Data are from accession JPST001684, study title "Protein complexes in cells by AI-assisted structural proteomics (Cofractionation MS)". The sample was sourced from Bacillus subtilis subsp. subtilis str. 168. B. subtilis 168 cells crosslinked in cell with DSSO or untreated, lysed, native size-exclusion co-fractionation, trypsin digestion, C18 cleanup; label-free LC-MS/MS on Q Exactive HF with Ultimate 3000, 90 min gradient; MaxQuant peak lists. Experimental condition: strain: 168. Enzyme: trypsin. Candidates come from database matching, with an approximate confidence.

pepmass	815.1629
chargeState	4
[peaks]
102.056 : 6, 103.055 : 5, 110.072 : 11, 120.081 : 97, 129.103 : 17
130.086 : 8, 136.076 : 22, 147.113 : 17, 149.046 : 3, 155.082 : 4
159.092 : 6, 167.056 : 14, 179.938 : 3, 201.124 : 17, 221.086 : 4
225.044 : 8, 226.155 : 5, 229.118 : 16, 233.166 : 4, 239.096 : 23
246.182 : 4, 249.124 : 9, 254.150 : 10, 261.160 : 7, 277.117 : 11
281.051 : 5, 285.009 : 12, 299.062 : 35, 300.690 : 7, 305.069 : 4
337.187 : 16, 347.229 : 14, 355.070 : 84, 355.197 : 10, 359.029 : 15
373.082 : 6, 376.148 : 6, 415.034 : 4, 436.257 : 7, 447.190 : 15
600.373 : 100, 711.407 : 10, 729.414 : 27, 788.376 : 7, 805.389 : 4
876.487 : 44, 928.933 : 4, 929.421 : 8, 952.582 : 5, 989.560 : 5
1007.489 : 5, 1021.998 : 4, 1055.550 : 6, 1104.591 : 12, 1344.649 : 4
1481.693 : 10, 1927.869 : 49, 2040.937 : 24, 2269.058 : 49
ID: RFITYWGYQEHPYDALLDLFEPGVTVK (almost certain, 99%)
Calculated monoisotopic mass: 3256.6233 Da
Share of listed intensity explained: 69%
Bonds covered: 13 of 26
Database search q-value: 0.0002
Species: Bacillus subtilis
Neutral mass: 3256.622 Da
Explained peaks:
| m/z | ion |
|---|---|
| 102.056 | E immonium |
| 110.072 | H immonium |
| 120.081 | F immonium |
| 129.103 | y1-H2O |
| 130.086 | y1-NH3 |
| 136.076 | Y immonium |
| 147.113 | y1 |
| 155.082 | int(PG) |
| 159.092 | W immonium |
| 201.124 | int(VT) |
| 229.118 | int(LD) |
| 233.166 | int(FI-CO) |
| 246.182 | y2 |
| 249.124 | int(FE-CO) |
| 254.150 | int(PGV) |
| 261.160 | int(FI) |
| 277.117 | int(FE) |
| 300.690 | y6 2+ |
| 347.229 | y3 |
| 355.197 | int(PGVT) |
| 376.148 | int(PYD) |
| 447.190 | int(PYDA) |
| 600.373 | y6 |
| 711.407 | y7-H2O |
| 729.414 | y7 |
| 876.487 | y8 |
| 928.933 | b14 2+ |
| 989.560 | y9 |
| 1104.591 | y10 |
| 1344.649 | b10 |
| 1481.693 | b11 |
| 1927.869 | b15 |
| 2040.937 | b16 |
| 2269.058 | b18 |